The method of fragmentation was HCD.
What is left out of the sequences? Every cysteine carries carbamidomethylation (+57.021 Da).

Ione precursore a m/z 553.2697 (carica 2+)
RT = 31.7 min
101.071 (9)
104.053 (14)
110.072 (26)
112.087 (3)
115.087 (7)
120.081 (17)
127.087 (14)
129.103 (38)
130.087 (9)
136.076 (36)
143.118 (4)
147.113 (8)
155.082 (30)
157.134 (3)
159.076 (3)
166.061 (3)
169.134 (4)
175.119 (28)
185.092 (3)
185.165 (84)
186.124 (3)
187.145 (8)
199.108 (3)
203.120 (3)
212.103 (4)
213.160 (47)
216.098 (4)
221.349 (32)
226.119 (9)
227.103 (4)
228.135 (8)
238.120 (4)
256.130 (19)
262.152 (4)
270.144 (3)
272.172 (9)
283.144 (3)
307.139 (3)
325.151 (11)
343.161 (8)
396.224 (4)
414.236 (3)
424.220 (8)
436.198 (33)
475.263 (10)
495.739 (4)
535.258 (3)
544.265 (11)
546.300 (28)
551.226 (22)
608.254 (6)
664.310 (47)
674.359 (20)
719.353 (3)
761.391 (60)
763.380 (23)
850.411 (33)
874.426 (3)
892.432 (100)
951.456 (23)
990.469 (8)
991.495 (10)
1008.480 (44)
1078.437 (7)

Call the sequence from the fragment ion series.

Precursor m/z 553.2697, charge 2+, neutral mass 1104.525 Da.

Stepping through the y ions from the C-terminus, beginning from water plus a proton (19.018):
y1 175.119: +156.101 = R
y3 436.198: +261.079 = possibly C(+57.02) + T, or M(+15.99) + N
y4 551.226: +115.028 = D
y5 664.310: +113.084 = L/I
y6 763.380: +99.070 = V
y7 850.411: +87.031 = S
y8 951.456: +101.045 = T
y9 1008.480: +57.024 = G
MH+ - last y ion: 97.05 = P

Take a proton (1.007) as the start and read the b series from the N-terminus:
b2 155.082: +154.075 = possibly G + P
b3 256.130: +101.048 = T
b4 343.161: +87.031 = S

What the steps support is PGTSVLD{261.079}R; they leave the rest open. L is written for L/I.

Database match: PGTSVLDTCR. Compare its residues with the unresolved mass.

261.079 = TC(cam) (calculated 261.078)
Its calculated mass is 1104.523 Da, and the precursor gives 1104.525.

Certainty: near certain
Fragment assignments: 664.310 is y5, 1008.480 is y9, 436.198 is y3, 850.411 is y7, 155.082 is b2, 175.119 is y1, 763.380 is y6, 951.456 is y8, 551.226 is y4, 256.130 is b3, 127.087 is a2, 544.265 is precursor-H2O(2+), 325.151 is b4-H2O, 343.161 is b4, 228.135 is a3, 424.220 is b5-H2O, 990.469 is y9-H2O, 495.739 is y9-H2O(2+), 238.120 is b3-H2O, 112.087 is imm. R-NH3
Probably mixed in: LVMSQANVSR (2+, m/z 552.80): 213.160 is b2, 262.152 is y2, 475.263 is y4, 546.300 is y5, 674.359 is y6, 761.391 is y7, 892.432 is y8, 991.495 is y9